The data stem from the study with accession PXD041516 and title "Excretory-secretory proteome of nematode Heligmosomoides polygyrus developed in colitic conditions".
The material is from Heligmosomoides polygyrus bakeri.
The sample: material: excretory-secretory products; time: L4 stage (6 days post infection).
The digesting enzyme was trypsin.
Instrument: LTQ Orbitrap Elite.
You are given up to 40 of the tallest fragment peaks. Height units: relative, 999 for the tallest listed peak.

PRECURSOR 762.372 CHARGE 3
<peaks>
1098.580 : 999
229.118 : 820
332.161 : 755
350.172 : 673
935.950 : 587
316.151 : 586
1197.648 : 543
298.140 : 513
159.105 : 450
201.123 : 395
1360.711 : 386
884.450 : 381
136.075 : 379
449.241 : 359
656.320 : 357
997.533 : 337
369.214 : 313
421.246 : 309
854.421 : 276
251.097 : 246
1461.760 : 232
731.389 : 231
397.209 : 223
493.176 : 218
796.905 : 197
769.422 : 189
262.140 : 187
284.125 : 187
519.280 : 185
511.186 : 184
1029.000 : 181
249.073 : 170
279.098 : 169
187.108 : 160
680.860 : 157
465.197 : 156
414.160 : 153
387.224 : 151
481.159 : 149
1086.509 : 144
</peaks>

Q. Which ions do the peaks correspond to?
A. 262.14 = y2+ | 519.28 = y5+ | 769.42 = y7+ | 884.45 = y8+ | 997.53 = y9+ | 1098.58 = y10+ | 1197.65 = y11+ | 1360.71 = y12+ | 680.86 = y12++ | 1461.76 = y13+ | 731.39 = y13++ | 796.91 = y14++ | 854.42 = y15++ | 935.95 = y16++ | 1029.00 = y18++ | 1086.51 = y19++ | 229.12 = b2+ | 316.15 = b3+ | 298.14 = b3-H2O+ | 397.21 = b4-H2O+ | 201.12 = a2+ | 187.11 = int SV | 279.10 = int YD | 332.16 = int SVY-H2O | 350.17 = int SVY | 465.20 = int DSVY | 511.19 = int YDMT | 136.08 = Y immonium

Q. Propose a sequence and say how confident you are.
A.
#1 IDSVYDMTYVTLDIHSAVDK (99%)

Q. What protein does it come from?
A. Transthyretin-related-1 (ttr-1, G3C8V9), residues 107 to 126.